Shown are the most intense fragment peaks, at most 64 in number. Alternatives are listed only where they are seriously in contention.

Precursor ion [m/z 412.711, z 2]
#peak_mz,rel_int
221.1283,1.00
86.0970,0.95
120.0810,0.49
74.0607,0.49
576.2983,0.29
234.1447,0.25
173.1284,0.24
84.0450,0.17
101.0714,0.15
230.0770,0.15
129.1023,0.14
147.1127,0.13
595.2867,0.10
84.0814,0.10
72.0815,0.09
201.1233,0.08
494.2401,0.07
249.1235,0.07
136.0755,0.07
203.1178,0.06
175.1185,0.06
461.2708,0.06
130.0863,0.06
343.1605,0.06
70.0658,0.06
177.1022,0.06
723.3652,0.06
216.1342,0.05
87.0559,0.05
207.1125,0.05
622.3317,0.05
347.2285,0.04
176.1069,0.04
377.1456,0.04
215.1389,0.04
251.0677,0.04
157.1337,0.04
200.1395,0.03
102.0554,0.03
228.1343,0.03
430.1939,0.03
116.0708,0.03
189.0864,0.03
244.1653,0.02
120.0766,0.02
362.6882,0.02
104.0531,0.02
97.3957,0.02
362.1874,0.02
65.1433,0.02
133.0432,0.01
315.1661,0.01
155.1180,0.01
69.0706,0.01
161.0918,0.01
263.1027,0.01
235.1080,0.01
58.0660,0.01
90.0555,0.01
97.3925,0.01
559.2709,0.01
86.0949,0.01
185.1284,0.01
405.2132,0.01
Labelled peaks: [(147.1127, "y(1) +K"), (234.1447, "y(2) +S"), (347.2285, "y(3) +I"), (461.2708, "y(4) +N"), (576.2983, "y(5) +D"), (723.3652, "y(6) +F"), (362.1874, "y(6)^2"), (249.1235, "b(2) +TF"), (129.1023, "y(1)-H2O"), (130.0863, "y(1)-NH3"), (216.1342, "y(2)-H2O"), (559.2709, "y(5)-NH3"), (74.0607, "a(1)"), (221.1283, "a(2)"), (173.1284, "int. IS-CO"), (200.1395, "int. NI-CO"), (201.1233, "int. IS"), (228.1343, "int. NI"), (230.0770, "int. DN"), (235.1080, "int. FD-CO"), (263.1027, "int. FD"), (315.1661, "int. NIS"), (343.1605, "int. DNI"), (377.1456, "int. FDN"), (430.1939, "int. DNIS"), (84.0814, "imm(K-NH3)"), (86.0970, "imm(L/I)"), (87.0559, "imm(N)"), (120.0810, "imm(F)")]
Top candidate: TFDNISK
Conf.: high, 99%
Also possible: none found
Modifications: none
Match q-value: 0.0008
Order not shown by the fragments: none

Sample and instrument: Sample organism: Porites lobata. Coral host S9 fraction in 6 M urea, centrifuged to remove zooxanthellae; reduced, alkylated, trypsin-digested; nanoLC C18 (5-35% acetonitrile, 90 min) on Q Exactive, top-20 DDA, triplicate injections, QC every 5th injection. Sample details: material: coral fragment; extract: host S9 post-mitochondrial protein fraction, tryptic digest. The digest was prepared with trypsin. Measured on Q Exactive (HCD).